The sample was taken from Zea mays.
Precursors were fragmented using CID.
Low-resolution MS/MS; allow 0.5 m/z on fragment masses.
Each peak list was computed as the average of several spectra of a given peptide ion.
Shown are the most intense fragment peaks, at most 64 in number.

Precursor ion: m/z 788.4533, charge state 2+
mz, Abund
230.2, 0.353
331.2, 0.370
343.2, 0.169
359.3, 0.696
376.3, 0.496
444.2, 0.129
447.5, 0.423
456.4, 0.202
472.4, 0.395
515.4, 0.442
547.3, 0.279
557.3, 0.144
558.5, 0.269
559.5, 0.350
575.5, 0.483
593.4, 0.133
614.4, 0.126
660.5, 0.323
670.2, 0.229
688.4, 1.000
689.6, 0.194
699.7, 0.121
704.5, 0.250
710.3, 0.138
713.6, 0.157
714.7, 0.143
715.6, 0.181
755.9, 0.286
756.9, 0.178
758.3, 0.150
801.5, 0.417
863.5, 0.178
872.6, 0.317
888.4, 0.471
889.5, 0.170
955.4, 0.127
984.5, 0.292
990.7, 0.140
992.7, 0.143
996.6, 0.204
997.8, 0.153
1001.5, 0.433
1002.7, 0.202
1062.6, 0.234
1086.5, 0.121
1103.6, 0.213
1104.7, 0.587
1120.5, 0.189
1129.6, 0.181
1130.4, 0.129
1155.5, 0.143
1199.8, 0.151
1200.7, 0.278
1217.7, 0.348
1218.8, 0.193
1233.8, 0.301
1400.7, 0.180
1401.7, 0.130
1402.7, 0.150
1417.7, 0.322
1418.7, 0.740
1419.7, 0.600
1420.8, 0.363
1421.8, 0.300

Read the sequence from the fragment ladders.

Precursor: m/z 788.4533; charge: 2+; neutral mass: 1574.892 Da.

Here is the y series, read from the C-terminus and starting from water plus a proton (19.018):
y1 376.3: +357.3 = K(+229.16)
y2 447.5: +71.2 = A
y3 575.5: +128.0 = Q
y4 704.5: +129.0 = E
y6 888.4: +183.9 = possibly A + L/I, or P + S
y8 1104.7: +216.3 = possibly C + L/I, or D + T, or E + S
y9 1217.7: +113.0 = L/I
Mass difference, last y ion to MH+: 358.2 = E with the terminal +229.16

Series: b; read from: N-terminus; start: a proton (1.007):
b1 359.3: +358.3 = E with the terminal +229.16
b2 472.4: +113.1 = L/I
b3 559.5: +87.1 = S
b4 688.4: +128.9 = E
b5 801.5: +113.1 = L/I
b6 872.6: +71.1 = A
b7 1001.5: +128.9 = E
b8 1129.6: +128.1 = Q
b9 1200.7: +71.1 = A
MH+ less water exceeds the last b ion by 357.2, corresponding to K(+229.16)

(tmt)-ELSEIAEQAK(tmt) matches; calculated mass 1574.892 Da. The steps do not tell L from I, so the letters chosen there are not shown by the ladders.

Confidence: confident, 99%
Fragment matches: 331.2 (a(1)); 359.3 (b(1)); 376.3 (y(1)); 444.2 (a(2)); 447.5 (y(2)); 472.4 (b(2)); 557.3 (y(3)-H2O); 558.5 (y(3)-NH3); 559.5 (b(3)); 575.5 (y(3)); 688.4 (b(4)); 704.5 (y(4)); 801.5 (b(5)); 872.6 (b(6)); 888.4 (y(6)); 889.5 (y(6) iso1); 1001.5 (b(7)); 1002.7 (b(7) iso1); 1104.7 (y(8)); 1129.6 (b(8)); 1199.8 (y(9)-H2O); 1200.7 (b(9)); 1217.7 (y(9)); 1218.8 (y(9) iso1)